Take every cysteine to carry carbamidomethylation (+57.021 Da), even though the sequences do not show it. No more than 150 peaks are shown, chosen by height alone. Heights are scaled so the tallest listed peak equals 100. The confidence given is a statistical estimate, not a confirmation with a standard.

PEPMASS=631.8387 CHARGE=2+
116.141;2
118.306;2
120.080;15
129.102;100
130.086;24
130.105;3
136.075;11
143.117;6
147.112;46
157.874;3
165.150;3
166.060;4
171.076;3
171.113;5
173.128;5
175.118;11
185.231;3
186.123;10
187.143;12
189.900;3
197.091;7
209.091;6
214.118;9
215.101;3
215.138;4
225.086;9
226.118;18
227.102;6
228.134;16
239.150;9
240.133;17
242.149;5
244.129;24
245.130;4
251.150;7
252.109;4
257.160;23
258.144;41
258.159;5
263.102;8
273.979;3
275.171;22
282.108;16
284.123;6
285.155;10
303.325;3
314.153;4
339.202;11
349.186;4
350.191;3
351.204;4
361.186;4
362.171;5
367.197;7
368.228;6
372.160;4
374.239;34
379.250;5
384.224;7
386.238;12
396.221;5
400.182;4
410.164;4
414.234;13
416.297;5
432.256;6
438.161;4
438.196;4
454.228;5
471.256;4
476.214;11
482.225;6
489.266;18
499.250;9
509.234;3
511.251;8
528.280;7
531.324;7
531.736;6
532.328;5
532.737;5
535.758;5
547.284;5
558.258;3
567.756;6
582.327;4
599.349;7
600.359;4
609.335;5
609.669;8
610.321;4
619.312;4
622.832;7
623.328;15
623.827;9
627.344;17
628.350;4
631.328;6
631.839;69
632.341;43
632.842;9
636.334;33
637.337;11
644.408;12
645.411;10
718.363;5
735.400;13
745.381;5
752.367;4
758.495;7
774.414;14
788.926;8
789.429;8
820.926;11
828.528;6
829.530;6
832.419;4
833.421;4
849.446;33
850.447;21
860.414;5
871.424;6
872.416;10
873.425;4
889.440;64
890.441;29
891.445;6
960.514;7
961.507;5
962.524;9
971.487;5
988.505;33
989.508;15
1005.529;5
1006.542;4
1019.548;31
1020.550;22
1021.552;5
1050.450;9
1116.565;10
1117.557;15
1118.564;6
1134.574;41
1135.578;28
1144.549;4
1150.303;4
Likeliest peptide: KDGINVFDVQK
Certainty: 99%
Modifications: none | Molecular formula: C56H91N15O18 | Calculated mass: 1261.6667 Da | Error: -3.0 ppm | Bonds covered: 10 of 10 | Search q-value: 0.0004 | Protein's organism: Flavobacterium johnsoniae | Measured neutral mass: 1261.663 Da
Matched peaks:
mz,ion
120.080,immonium F
129.102,y1-H2O
130.086,y1-NH3
130.105,y1-H2O iso1
143.117,internal GI-CO
147.112,y1
171.113,internal GI
186.123,internal NV-CO
214.118,internal NV
215.101,internal DV
226.118,b2-H2O
227.102,b2-NH3
228.134,internal IN
244.129,b2
245.130,b2 iso1
257.160,y2-H2O
258.144,y2-NH3
263.102,internal FD
275.171,y2
284.123,b3-NH3
285.155,internal GIN
361.186,internal NVF
362.171,internal VFD
374.239,y3
384.224,internal GINV
386.238,a4
396.221,b4-H2O
400.182,internal DGIN
414.234,b4
471.256,y4-H2O
476.214,internal NVFD
489.266,y4
511.251,b5-NH3
528.280,b5
599.349,a6
609.335,b6-H2O
610.321,b6-NH3
619.312,y5-NH3
622.832,p-H2O^2
623.328,p-NH3^2
623.827,p-NH3^2 iso1
627.344,b6
628.350,b6 iso1
631.839,p^2
632.341,p^2 iso1
632.842,p^2 iso2
636.334,y5
637.337,y5 iso1
735.400,y6
774.414,b7
832.419,y7-NH3
833.421,y7-NH3 iso1
849.446,y7
850.447,y7 iso1
871.424,b8-H2O
872.416,b8-NH3
873.425,b8-NH3 iso1
889.440,b8
890.441,b8 iso1
891.445,b8 iso2
960.514,a9
962.524,y8
971.487,b9-NH3
988.505,b9
989.508,b9 iso1
1019.548,y9
1020.550,y9 iso1
1021.552,y9 iso2
1116.565,b10
1117.557,y10-NH3
1118.564,y10-NH3 iso1
1134.574,y10
1135.578,y10 iso1

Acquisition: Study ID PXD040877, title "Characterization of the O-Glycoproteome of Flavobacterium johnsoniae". Taxonomy: Flavobacterium johnsoniae UW101. The study characterises the O-glycoproteome of the gliding Bacteroidota bacterium Flavobacterium johnsoniae, identifying glycosylation sites and the major glycan structure. Cells were fractionated into membrane (cell envelope), soluble and culture fluid fractions. Each fraction was separated by SDS-PAGE into 12 bands and analysed. Conditions of this sample: strain: UW101; extract: SDS-PAGE gel bands, trypsin digest. Digestion: trypsin. The mass spectrometer was Orbitrap Fusion Lumos.